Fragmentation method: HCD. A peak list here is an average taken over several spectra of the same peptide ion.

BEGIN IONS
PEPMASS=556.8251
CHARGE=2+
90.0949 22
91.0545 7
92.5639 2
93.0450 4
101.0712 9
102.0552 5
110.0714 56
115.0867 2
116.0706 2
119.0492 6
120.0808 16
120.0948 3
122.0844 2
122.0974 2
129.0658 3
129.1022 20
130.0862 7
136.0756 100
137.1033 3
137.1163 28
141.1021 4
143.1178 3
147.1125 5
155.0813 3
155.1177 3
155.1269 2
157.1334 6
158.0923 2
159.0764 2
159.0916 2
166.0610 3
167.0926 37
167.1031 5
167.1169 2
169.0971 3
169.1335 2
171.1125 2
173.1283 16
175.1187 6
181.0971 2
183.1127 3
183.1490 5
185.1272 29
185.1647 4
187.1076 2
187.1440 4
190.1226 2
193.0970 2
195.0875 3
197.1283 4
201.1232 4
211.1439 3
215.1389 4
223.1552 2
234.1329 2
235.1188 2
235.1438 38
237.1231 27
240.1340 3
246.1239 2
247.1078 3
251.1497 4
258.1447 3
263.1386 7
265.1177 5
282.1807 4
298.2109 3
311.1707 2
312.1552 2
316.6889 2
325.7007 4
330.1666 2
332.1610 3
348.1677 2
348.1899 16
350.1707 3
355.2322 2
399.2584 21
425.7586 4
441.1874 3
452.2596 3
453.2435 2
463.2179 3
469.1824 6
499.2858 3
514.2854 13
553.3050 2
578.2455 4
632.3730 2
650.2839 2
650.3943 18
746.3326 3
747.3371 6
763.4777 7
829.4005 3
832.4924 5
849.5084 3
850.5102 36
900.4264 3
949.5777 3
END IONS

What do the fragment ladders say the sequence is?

A neutral mass of 1111.636 Da follows from the precursor at m/z 556.8251 with charge 2+.

With water plus a proton (19.018) as the starting point, the y ladder from the C-terminus reads:
y1 185.1272: +166.1094 = R(+10.01)
y2 298.2109: +113.0837 = L/I
y3 399.2584: +101.0475 = T
y4 514.2854: +115.0270 = D
y5 650.3943: +136.1089 = K(+8.01)
y6 763.4777: +113.0834 = L/I
y7 850.5102: +87.0325 = S
y8 949.5777: +99.0675 = V
Beyond the last y ion, up to the whole peptide (MH+): 163.07 = Y

Reading the b ions from the N-terminus, with a proton (1.007) as the start:
b2 263.1386: +262.1313 = a mass that would fit V + Y
b3 350.1707: +87.0321 = S

The peptide that matches is YVSLK[Label:13C(6)15N(2)]DTIR[Label:13C(6)15N(4)], with a calculated mass of 1111.636 Da. Caveat: nothing in these steps tells L from I.

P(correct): 0.99
Matched peaks: 136.08 [imm(Y)]; 167.12 [y1-H2O]; 185.13 [y1]; 235.14 [a2]; 263.14 [b2]; 298.21 [y2]; 312.16 [int DTI-H2O]; 325.70 [y5++]; 330.17 [int DTI]; 332.16 [b3-H2O]; 350.17 [b3]; 399.26 [y3]; 425.76 [y7++]; 452.26 [int SLK[Label:13C(6)15N(2)]D]; 514.29 [y4]; 650.39 [y5]; 763.48 [y6]; 832.49 [y7-H2O]; 850.51 [y7]; 949.58 [y8]